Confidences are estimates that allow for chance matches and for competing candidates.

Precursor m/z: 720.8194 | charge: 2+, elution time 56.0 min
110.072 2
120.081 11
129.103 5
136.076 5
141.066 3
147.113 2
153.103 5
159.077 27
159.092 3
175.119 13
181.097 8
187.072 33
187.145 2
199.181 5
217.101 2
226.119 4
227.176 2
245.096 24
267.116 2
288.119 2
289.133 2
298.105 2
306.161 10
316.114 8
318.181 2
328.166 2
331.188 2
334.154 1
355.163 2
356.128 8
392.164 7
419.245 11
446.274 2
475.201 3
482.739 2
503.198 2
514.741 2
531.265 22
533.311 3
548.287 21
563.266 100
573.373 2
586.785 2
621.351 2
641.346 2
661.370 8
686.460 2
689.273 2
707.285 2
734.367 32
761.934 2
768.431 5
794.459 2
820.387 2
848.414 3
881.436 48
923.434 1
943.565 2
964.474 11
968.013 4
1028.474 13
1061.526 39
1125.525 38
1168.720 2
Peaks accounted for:
- y1 +R, 175.119
- y2 +M, 306.161
- y3 +I, 419.245
- y4 +E, 548.287
- y5 +W, 734.367
- y6 +F, 881.436
- y7 +M[Oxidation], 1028.474
- y7++, 514.741
- y8 +P, 1125.525
- y8++, 563.266
- b2 +DA, 187.072
- b3 +E, 316.114
- y2-NH3, 289.133
- y4-NH3, 531.265
- y7-CH4SO, 964.474
- y7-CH4SO++, 482.739
- y8-CH4SO, 1061.526
- b3-H2O, 298.105
- a2, 159.077
- a3, 288.119
- internal PM[Oxidation]-CO, 217.101
- internal PM[Oxidation], 245.096
- internal FW, 334.154
- internal PM[Oxidation]F, 392.164
- internal PM[Oxidation]FWE, 707.285
- imm. F, 120.081
- imm. W, 159.092
Putative IDs:
#1 DAEPM[Oxidation]FWEIMR | 0.99
Calculated monoisotopic mass: 1439.6214 Da | Precursor error: +2.0 ppm | Explained intensity: 81% | Bonds covered: 9 of 10 | Taxon: Homo sapiens | Measured neutral mass: 1439.624 Da

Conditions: Sample source (organism): Homo sapiens. Fragmentation used: HCD.